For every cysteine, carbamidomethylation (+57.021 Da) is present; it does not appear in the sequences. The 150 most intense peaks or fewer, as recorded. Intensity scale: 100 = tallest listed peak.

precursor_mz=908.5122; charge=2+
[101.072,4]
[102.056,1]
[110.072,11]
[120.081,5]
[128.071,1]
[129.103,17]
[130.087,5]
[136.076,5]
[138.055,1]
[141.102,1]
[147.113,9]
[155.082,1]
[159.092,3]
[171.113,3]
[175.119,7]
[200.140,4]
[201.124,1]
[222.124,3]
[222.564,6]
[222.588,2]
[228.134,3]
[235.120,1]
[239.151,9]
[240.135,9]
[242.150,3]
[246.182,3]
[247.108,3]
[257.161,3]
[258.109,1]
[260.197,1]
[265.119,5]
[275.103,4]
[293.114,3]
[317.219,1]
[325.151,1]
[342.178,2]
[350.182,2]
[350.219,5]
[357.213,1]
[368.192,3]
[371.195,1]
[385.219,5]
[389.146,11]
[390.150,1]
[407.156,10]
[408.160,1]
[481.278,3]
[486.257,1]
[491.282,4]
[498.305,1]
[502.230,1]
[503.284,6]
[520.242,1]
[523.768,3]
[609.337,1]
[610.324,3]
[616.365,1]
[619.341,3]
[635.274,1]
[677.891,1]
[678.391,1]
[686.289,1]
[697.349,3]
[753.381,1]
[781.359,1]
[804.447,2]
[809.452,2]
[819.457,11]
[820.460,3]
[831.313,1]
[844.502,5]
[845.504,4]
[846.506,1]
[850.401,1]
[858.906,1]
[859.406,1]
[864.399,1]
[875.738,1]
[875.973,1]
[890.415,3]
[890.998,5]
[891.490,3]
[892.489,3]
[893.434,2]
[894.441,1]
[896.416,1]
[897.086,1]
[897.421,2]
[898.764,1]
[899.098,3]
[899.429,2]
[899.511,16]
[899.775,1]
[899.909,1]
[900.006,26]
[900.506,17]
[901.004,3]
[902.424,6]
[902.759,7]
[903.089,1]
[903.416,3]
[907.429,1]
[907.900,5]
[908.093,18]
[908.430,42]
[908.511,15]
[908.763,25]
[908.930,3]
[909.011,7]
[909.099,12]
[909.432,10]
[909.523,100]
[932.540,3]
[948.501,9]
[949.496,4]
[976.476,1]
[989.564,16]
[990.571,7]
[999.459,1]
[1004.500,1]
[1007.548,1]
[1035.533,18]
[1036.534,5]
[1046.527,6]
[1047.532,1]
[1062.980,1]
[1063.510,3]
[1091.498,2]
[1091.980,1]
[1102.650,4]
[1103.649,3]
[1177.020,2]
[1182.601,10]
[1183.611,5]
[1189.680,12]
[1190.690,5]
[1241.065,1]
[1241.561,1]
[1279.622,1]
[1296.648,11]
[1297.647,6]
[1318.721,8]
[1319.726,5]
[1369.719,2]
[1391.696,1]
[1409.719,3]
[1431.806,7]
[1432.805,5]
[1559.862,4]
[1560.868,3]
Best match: QKQLESLGISLQSSGIK (firm, 99%)
Formula: C78H138N22O27
Precursor mass error: -0.2 ppm
Intensity explained: 34%
Cleavages seen: 13 of 16
Species: Homo sapiens
Fragment ions: 147.113 y1 | 260.197 y2 | 317.219 y3 | 491.282 y5 | 619.341 y6 | 819.457 y8 | 932.540 y9 | 989.564 y10 | 1102.650 y11 | 1189.680 y12 | 1318.721 y13 | 1431.806 y14 | 1559.862 y15 | 257.161 b2 | 385.219 b3 | 498.305 b4 | 129.103 y1-H2O | 130.087 y1-NH3 | 239.151 b2-H2O | 240.135 b2-NH3 | 368.192 b3-NH3 | 481.278 b4-NH3 | 609.337 b5-H2O | 610.324 b5-NH3 | 697.349 b6-NH3 | 809.452 b7-H2O | 101.072 a1 | 899.511 p-H2O++ | 900.006 p-NH3++ | 908.511 p++ | 371.195 internal QLE | 102.056 immonium E | 820.460 y8 isotope | 900.506 p-NH3++ isotope | 901.004 p-NH3++ 2nd isotope | 909.011 p++ isotope | 990.571 y10 isotope | 1103.649 y11 isotope | 1190.690 y12 isotope | 1319.726 y13 isotope | 1432.805 y14 isotope | 1560.868 y15 isotope

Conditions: Taxon: Homo sapiens. Sample conditions: material: bladder tissue; method: LC-MS/MS, Q Exactive HF. Protein cleavage by trypsin. Fragmentation mode: HCD.